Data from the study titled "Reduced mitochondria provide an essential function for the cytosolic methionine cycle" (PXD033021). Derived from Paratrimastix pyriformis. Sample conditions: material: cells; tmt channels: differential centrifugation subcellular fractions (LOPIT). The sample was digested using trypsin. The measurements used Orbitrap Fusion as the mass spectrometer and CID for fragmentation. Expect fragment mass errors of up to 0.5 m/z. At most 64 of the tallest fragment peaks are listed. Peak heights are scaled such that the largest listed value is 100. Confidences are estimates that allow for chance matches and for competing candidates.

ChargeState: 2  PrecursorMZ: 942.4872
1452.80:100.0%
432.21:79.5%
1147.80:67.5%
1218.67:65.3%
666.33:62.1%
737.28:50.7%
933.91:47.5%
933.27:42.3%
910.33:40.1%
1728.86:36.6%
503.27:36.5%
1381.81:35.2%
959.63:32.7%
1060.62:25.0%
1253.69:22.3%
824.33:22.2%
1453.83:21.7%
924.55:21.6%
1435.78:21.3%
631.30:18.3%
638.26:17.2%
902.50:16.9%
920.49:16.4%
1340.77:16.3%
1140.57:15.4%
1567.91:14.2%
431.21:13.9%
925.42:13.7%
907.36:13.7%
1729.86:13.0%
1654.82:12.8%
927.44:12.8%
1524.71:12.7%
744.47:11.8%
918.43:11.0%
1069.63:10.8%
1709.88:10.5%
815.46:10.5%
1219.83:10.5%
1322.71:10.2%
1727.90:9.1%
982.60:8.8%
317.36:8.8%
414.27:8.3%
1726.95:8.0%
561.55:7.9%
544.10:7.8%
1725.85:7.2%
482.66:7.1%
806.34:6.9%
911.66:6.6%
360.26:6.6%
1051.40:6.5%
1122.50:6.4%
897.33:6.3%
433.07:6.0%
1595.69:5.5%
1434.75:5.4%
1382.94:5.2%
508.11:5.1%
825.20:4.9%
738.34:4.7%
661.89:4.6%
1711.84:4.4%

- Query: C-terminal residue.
  Arginine, R.

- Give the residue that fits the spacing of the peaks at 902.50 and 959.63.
  The two peaks differ by 57.13; this matches glycine (G), residue mass 57.02.

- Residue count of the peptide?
  17 residues in total.

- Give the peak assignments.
  b1 317.36
y3 360.26
b2-H2O or y4-NH3 414.27
y4 431.21
b2 432.21
b2 M+1 433.07
b3 503.27
y6 631.30
b4 666.33
b5 737.28
b5 M+1 738.34
y7 744.47
b6-H2O 806.34
y8 815.46
b6 824.33
b6 M+1 825.20
y9 902.50
b7-H2O 907.36
parent-H2O^2 933.91
y10 959.63
b8 982.60
b9-H2O 1051.40
y11 1060.62
b9 1069.63
b10-H2O 1122.50
b10 1140.57
y12 1147.80
y13 1218.67
y13 M+1 1219.83
b11 1253.69
b12-H2O 1322.71
b12 1340.77
y14 1381.81
y14 M+1 1382.94
y15-H2O 1434.75
b13-H2O or y15-NH3 1435.78
y15 1452.80
b14 1524.71
y16 1567.91
b15 1595.69
b16 1709.88

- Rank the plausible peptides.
  (+229.16)-SDAYASTGSALSIAANR, probability 99%

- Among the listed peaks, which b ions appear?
  b1, b2, b3, b4, b5, b6, b8, b9, b10, b11, b12, b14, b15 and b16.

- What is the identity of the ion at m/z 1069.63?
  The peak at m/z 1069.63 belongs to b9, i.e. the first 9 residues (SDAYASTGS), charge 1+.

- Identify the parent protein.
  6-deoxyerythronolide-B synthase EryA1 (PAPYR_2110, A0ABQ8UUU9), residues 878 to 894.

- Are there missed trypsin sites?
  None.